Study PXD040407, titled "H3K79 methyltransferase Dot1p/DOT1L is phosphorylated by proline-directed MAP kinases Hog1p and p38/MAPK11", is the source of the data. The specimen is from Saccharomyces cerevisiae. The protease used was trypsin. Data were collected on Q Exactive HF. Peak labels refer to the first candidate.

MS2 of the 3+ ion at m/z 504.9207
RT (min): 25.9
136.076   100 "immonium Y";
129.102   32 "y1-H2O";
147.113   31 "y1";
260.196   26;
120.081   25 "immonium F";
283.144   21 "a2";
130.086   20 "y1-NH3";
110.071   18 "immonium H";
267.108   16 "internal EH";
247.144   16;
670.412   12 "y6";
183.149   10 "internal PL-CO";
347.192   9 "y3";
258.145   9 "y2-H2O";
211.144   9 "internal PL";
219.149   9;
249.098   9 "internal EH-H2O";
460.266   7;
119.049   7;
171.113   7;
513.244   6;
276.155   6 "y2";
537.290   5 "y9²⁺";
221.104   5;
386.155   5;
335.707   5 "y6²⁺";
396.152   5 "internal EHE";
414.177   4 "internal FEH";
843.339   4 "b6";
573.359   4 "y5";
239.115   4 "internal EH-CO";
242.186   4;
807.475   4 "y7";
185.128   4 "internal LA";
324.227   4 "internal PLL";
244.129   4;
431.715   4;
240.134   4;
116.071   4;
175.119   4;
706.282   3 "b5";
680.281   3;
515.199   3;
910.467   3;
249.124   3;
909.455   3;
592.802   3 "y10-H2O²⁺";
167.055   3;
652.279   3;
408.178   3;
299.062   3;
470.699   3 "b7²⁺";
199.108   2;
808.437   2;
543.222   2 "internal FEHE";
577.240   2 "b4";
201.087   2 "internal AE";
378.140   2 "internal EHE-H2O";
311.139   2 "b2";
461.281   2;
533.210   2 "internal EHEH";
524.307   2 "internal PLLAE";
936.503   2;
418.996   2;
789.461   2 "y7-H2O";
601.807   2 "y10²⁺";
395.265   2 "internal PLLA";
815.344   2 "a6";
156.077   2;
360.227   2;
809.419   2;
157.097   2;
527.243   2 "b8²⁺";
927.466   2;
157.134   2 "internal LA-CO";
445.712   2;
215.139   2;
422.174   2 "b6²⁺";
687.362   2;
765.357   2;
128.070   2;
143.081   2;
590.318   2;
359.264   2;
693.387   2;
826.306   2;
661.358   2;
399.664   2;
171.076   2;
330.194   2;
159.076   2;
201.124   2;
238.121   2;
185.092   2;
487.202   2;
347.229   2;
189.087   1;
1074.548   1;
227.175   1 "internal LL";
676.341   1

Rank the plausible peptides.
1. YFEHEHPLLAEK: 0.99

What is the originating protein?
RHO1 GDP-GTP exchange protein 2 (ROM2, P51862), residues 1165 to 1176.

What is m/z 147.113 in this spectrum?
At m/z 147.113: y1, corresponding to the last residue (K), charge 1+.